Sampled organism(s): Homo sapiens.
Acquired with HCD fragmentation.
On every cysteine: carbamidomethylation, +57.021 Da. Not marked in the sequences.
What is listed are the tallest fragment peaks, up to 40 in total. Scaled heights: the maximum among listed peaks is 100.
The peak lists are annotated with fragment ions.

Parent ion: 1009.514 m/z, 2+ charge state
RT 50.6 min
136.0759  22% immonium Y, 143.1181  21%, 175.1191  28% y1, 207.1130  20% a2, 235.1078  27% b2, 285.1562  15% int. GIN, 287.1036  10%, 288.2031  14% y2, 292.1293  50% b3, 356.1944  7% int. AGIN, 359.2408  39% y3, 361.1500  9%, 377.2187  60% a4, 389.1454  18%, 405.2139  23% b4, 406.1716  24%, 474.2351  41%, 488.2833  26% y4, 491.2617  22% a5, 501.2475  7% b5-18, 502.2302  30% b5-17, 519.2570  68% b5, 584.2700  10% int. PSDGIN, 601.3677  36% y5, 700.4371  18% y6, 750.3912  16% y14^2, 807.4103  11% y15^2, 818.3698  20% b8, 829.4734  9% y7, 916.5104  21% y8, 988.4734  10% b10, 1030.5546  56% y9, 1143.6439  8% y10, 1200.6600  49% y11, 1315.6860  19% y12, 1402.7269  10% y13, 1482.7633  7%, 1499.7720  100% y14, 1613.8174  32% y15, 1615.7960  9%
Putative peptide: YAGINPSDGINSEVLEAIR (0.99)
Modified residues: none
Calculated mass: 2017.0116 Da
Intensity explained: 86%
Backbone bonds with an ion: 17 of 18
From protein: Mitotic interactor and substrate of PLK1 (MISP, Q8IVT2)
Residues: 638-656
Precursor neutral mass: 2017.013 Da
Order taken from the database: Y1-A2